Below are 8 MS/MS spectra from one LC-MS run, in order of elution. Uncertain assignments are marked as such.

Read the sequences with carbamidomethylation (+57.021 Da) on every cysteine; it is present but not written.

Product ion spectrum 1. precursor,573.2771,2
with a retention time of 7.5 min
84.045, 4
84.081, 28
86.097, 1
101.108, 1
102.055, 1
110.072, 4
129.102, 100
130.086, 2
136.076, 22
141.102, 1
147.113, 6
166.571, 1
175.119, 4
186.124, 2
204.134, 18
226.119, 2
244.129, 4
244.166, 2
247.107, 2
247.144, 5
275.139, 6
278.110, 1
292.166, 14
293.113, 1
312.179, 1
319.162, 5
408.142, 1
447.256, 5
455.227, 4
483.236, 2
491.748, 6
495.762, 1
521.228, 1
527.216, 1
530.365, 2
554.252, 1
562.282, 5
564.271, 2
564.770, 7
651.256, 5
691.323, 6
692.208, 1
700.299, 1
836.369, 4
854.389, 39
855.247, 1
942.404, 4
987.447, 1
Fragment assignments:
  147.113 y1 +K
  204.134 y2 +G
  319.162 y3 +D
  447.256 y4 +K
  562.282 y5 +D
  691.323 y6 +E
  854.389 y7 +Y
  491.748 y8²⁺ +K
  292.166 b2 +YK
  455.227 b3 +Y
  129.102 y1-H2O
  130.086 y1-NH3
  186.124 y2-H2O
  836.369 y7-H2O
  483.236 y8-NH3²⁺
  275.139 b2-NH3
  564.271 precursor-H2O²⁺
  564.770 precursor-NH3²⁺
  244.129 int(DK)
  293.113 int(YE)
  408.142 int(YED)
  84.045 immonium E-H2O
  84.081 immonium K-NH3
  101.108 immonium K
  102.055 immonium E
  136.076 immonium Y
Proposed sequence: YKYEDKDGK, probability 70%; or YKYEDKN[Deamidated]GK, probability 20%
Different peptides fit this precursor.

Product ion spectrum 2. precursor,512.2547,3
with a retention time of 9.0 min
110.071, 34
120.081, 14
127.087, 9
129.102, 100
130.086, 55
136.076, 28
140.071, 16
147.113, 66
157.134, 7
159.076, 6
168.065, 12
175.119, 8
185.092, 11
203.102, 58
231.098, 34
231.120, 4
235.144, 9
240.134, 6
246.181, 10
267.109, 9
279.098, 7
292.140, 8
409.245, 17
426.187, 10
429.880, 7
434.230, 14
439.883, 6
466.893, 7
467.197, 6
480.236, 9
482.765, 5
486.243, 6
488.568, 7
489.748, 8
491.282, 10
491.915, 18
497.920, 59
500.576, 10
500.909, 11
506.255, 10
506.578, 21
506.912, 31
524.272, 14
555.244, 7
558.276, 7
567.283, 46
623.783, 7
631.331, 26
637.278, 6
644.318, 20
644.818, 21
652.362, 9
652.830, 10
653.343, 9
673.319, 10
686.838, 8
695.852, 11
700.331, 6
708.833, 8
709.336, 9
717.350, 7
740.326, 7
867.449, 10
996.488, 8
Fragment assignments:
  147.113 y1 +K
  246.181 y2 +V
  409.245 y3 +Y
  524.272 y4 +D
  652.362 y5 +K
  867.449 y7 +SQ
  434.230 y7²⁺
  567.283 y9²⁺ +HE
  631.331 y10²⁺ +K
  695.852 y11²⁺ +E
  129.102 y1-H2O
  130.086 y1-NH3
  489.748 y8-H2O²⁺
  558.276 y9-H2O²⁺
  555.244 b9-NH3²⁺
  506.578 precursor-NH3³⁺
  110.071 immonium H
  136.076 immonium Y
  506.912 precursor-NH3³⁺+i
Proposed sequence: [Carbamyl]-TEKHESQKDYVK, probability 99%
Formula: C65H103N19O24
Mass error: -0.0 ppm

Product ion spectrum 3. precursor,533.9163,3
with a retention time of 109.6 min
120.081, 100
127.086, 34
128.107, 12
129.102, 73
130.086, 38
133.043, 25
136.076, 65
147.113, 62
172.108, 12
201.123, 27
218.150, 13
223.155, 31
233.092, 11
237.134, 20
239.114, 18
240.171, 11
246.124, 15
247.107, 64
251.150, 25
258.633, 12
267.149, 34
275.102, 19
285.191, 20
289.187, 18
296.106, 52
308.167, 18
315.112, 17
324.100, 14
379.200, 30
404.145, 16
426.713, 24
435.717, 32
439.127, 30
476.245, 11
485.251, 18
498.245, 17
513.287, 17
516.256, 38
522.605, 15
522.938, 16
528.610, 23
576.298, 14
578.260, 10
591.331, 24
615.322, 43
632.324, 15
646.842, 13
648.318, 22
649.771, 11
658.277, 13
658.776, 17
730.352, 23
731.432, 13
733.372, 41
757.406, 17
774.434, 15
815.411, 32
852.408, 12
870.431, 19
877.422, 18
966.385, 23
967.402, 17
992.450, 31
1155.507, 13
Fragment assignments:
  147.113 y1 +K
  379.200 y3 +TM
  516.256 y4 +H
  258.633 y4²⁺
  615.322 y5 +V
  308.167 y5²⁺
  730.352 y6 +D
  877.422 y7 +F
  992.450 y8 +D
  1155.507 y9 +Y
  578.260 y9²⁺
  658.277 y10²⁺ +C
  285.191 b2 +[Carbamyl]-LK
  130.086 y1-NH3
  498.245 y4-H2O
  967.402 b7-H2O
  129.102 a1
  233.092 int(TM)
  237.134 int(VH)
  239.114 int(HT)
  296.106 int(CY-CO)
  324.100 int(CY)
  439.127 int(CYD)
  120.081 immonium F
  133.043 immonium C(cam)
  136.076 immonium Y
  658.776 y10²⁺+i
Proposed sequence: [Carbamyl]-LKCYDFDVHTMK, probability 99%
Formula: C70H106N18O21S2
Mass error: +3.1 ppm
Further peaks fit a co-eluting peptide: QYELVVHTDIDAAK (3+, m/z 534.61): y2 218.150, y3 289.187, y6 632.324, y7 733.372, y8 870.431

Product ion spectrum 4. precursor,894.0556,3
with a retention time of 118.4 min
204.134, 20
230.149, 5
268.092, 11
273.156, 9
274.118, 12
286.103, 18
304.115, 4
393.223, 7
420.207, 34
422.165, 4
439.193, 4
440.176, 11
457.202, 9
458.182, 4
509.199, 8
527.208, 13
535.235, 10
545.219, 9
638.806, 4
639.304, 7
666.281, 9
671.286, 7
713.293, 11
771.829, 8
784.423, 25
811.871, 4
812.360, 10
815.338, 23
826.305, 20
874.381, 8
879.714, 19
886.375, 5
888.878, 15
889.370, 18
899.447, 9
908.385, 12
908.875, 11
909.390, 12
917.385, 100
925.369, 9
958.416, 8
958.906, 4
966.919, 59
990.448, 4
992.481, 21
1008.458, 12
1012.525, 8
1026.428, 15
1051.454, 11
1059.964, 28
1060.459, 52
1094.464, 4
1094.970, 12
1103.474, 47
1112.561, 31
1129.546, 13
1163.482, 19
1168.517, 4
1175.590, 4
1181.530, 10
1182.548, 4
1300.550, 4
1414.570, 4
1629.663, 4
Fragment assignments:
  204.134 y2 +GK
  420.207 y4 +SE
  535.235 y5 +D
  666.281 y6 +M
  826.305 y7 +C
  925.369 y8 +V
  1026.428 y9 +T
  1163.482 y10 +H
  1300.550 y11 +H
  771.829 y14²⁺ +GGQ
  1629.663 y15 +S
  815.338 y15²⁺
  888.878 y16²⁺ +F
  917.385 y17²⁺ +G
  966.919 y18²⁺ +V
  1059.964 y19²⁺ +W
  1103.474 y20²⁺ +S
  812.360 y22³⁺ +TK
  908.385 y17-H2O²⁺
  908.875 y17-NH3²⁺
  958.416 y18-NH3²⁺
  1051.454 y19-NH3²⁺
  1094.464 y20-H2O²⁺
  1094.970 y20-NH3²⁺
  457.202 b4-H2O
  458.182 b4-NH3
  545.219 b5-NH3
  230.149 int(TK)
  274.118 int(SW)
  1060.459 y19²⁺+i
Proposed sequence: [Carbamyl]-N[Deamidated]STKSWVGFSGGQHHTVCMDSEGK, probability 50%; or N[Deamidated]STK[Carbamyl]SWVGFSGGQHHTVCMDSEGK, probability 45%
Localization is not certain.

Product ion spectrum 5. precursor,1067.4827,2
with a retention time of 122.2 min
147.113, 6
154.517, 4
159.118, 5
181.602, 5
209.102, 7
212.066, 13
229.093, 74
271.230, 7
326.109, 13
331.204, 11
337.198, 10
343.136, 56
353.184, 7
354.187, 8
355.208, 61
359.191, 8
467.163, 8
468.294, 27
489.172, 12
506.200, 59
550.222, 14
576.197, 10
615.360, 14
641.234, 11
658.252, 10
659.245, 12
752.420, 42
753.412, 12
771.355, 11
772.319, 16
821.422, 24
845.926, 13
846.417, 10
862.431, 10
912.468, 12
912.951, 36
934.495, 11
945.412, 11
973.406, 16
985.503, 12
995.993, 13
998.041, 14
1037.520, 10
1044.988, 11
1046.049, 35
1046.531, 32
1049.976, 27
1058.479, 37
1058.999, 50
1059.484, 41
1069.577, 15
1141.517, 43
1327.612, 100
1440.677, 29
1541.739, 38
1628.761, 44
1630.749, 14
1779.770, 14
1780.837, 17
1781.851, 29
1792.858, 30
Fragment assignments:
  147.113 y1 +K
  355.208 y3 +HA
  468.294 y4 +I
  615.360 y5 +F
  752.420 y6 +H
  1141.517 y9 +CND
  1327.612 y10 +W
  1440.677 y11 +I
  1541.739 y12 +T
  1628.761 y13 +S
  229.093 b2 +NN
  343.136 b3 +N
  506.200 b4 +Y
  1779.770 b14
  337.198 y3-H2O
  212.066 b2-NH3
  326.109 b3-NH3
  489.172 b4-NH3
  1058.479 precursor-H2O²⁺
  209.102 int(HA)
Proposed sequence: NNNYSTIWCNDHFIHAK, probability 99%
Formula: C94H132N28O28S
Mass error: +1.0 ppm

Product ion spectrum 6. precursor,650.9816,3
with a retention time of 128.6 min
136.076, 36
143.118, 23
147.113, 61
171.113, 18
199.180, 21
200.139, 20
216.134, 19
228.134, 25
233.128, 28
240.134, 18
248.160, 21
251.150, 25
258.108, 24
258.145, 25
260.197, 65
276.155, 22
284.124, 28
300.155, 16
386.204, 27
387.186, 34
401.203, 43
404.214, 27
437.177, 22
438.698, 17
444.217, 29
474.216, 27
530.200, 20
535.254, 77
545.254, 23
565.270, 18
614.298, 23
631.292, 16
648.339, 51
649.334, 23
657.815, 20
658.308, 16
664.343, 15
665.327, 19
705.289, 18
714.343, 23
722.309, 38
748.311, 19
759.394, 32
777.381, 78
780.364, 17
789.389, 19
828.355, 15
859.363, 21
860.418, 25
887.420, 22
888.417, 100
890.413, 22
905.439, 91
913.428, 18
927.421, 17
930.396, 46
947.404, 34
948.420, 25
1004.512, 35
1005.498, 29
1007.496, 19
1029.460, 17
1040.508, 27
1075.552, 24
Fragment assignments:
  147.113 y1 +K
  276.155 y2 +E
  404.214 y3 +Q
  535.254 y4 +M
  648.339 y5 +I
  777.381 y6 +E
  905.439 y7 +Q
  1004.512 y8 +V
  1075.552 y9 +A
  216.134 b2 +SK
  474.216 b4 +EE
  545.254 b5 +A
  705.289 b6 +C
  438.698 b7²⁺ +K[Carbamyl]
  258.145 y2-H2O
  386.204 y3-H2O
  387.186 y3-NH3
  888.417 y7-NH3
  444.217 y7-H2O²⁺
  859.363 b7-NH3
  930.396 b8-NH3
  1029.460 b9-NH3
  143.118 int(AV-CO)
  171.113 int(AV)
  200.139 int(VQ-CO)
  228.134 int(VQ)
  258.108 int(QE)
Proposed sequence: SKEEACK[Carbamyl]AVQEIMQEK, probability 65%; or [Carbamyl]-SKEEACKAVQEIMQEK, probability 35%
Localization is not certain.

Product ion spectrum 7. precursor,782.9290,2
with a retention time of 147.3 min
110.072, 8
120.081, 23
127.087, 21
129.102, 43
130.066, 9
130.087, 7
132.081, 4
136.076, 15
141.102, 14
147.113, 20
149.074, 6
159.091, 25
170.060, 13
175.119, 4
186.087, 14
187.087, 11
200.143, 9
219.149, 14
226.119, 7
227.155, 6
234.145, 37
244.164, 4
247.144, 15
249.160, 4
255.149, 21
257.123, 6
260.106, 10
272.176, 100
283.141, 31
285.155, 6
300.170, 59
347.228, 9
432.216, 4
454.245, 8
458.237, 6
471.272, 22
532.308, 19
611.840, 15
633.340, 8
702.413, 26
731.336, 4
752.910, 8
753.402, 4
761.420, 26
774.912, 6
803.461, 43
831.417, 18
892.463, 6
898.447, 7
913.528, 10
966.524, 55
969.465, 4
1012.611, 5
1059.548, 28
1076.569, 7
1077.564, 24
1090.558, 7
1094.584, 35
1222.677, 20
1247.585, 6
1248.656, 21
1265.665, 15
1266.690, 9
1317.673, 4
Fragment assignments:
  147.113 y1 +K
  234.145 y2 +S
  347.228 y3 +I
  532.308 y5 +NA
  702.413 y7 +GI
  803.461 y8 +T
  966.524 y9 +Y
  1094.584 y10 +Q
  633.340 y11²⁺ +K[Carbamyl]
  300.170 b2 +WI
  471.272 b3 +K[Carbamyl]
  129.102 y1-H2O
  130.087 y1-NH3
  1076.569 y10-H2O
  1077.564 y10-NH3
  1248.656 y11-NH3
  454.245 b3-NH3
  272.176 a2
  186.087 int(NA)
  285.155 int(GIN)
  136.076 immonium Y
  159.091 immonium W
Proposed sequence: WIK[Carbamyl]QYTGINAISK, probability 85%; or [Carbamyl]-WIKQYTGINAISK, probability 10%
Localization is not certain.
Formula: C72H113N19O20
Mass error: +1.6 ppm

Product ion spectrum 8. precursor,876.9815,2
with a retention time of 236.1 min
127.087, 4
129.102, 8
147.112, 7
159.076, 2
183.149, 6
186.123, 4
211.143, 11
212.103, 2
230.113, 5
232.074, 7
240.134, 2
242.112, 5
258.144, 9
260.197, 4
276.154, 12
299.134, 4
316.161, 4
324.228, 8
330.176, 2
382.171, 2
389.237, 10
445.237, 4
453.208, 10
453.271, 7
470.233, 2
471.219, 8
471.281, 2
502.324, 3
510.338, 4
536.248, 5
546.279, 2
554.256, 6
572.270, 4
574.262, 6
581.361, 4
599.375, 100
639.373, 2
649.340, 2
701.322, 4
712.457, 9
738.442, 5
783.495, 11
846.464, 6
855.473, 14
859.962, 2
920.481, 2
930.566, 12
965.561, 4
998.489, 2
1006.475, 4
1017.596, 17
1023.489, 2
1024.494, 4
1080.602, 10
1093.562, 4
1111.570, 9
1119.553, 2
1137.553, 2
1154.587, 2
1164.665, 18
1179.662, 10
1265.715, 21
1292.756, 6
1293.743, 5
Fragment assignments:
  147.112 y1 +K
  276.154 y2 +E
  389.237 y3 +I
  502.324 y4 +L
  599.375 y5 +P
  712.457 y6 +I
  783.495 y7 +A
  930.566 y8 +F
  1017.596 y9 +S
  1164.665 y10 +F
  1265.715 y11 +T
  159.076 b2 +TG
  1154.587 b11
  129.102 y1-H2O
  258.144 y2-H2O
  581.361 y5-H2O
  242.112 b3-H2O
  299.134 b4-H2O
  470.233 b5-H2O
  471.219 b5-NH3
  572.270 b6-NH3
  1023.489 b10-H2O
  1137.553 b11-NH3
  183.149 int(IP-CO)
  211.143 int(IP)
  324.228 int(IPL)
  330.176 int(TGK[Carbamyl])
  453.271 int(PLIE)
Proposed sequence: TGTGK[Carbamyl]TFSFAIPLIEK, probability 50%; or [Carbamyl]-TGTGKTFSFAIPLIEK, probability 50%
Localization is not certain.

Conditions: organism=Homo sapiens. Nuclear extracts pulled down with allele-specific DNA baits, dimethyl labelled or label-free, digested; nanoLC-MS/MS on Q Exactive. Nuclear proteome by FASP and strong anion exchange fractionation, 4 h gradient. Proteins were cut into peptides with trypsin. Fragmented using HCD.